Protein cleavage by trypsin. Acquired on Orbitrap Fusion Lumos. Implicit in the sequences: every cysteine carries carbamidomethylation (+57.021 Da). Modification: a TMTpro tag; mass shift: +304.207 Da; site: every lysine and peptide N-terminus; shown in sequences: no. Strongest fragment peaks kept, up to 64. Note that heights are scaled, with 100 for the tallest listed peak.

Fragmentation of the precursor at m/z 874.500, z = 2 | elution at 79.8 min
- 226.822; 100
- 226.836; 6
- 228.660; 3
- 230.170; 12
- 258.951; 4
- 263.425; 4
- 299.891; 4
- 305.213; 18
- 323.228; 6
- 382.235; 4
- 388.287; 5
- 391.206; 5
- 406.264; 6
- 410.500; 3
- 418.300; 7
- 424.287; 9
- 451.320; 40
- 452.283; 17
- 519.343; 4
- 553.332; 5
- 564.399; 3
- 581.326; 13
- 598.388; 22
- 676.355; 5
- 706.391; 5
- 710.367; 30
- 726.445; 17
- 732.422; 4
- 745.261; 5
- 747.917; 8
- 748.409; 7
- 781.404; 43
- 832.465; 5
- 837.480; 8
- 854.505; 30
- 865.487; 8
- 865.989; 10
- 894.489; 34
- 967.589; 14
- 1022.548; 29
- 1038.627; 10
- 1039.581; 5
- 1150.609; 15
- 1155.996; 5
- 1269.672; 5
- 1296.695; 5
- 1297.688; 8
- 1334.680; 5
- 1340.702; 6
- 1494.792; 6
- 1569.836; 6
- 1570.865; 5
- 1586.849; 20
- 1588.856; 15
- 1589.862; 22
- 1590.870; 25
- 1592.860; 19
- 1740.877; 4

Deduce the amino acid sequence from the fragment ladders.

The precursor sits at m/z 874.500 with charge 2+, so the neutral mass is 1746.985 Da.

y ladder from the C-terminus, baseline water + proton = 19.018:
y1 451.320: +432.302 = K(+304.21)
y2 598.388: +147.068 = F
y3 726.445: +128.057 = Q
y4 854.505: +128.060 = Q
y5 967.589: +113.084 = L/I
y6 1038.627: +71.038 = A
From the end of the y ladder to the whole peptide (MH+): 709.37 = an unread stretch

The b ions, taken from the N-terminus, build up from a proton (1.007):
b1 452.283: +451.276 = F with the terminal +304.21
b2 581.326: +129.043 = E
b3 710.367: +129.041 = E
b4 781.404: +71.037 = A
b5 894.489: +113.085 = L/I
b6 1022.548: +128.059 = Q
b7 1150.609: +128.061 = Q
Delta mass, final b ion to full peptide (MH+ minus water): 579.37 = possibly F + K(+304.21)

Answer: the peptide is FEEAIQQFK, with calculated mass 1746.980 Da. Note that the steps do not separate L from I.

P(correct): 0.99
Fragment matches: 305.213 -> tag ion | 424.287 -> a1 | 451.320 -> y1 | 452.283 -> b1 | 553.332 -> a2 | 581.326 -> b2 | 598.388 -> y2 | 710.367 -> b3 | 726.445 -> y3 | 781.404 -> b4 | 837.480 -> y4-NH3 | 854.505 -> y4 | 865.487 -> p-H2O++ | 865.989 -> p-NH3++ | 894.489 -> b5 | 967.589 -> y5 | 1022.548 -> b6 | 1038.627 -> y6 | 1150.609 -> b7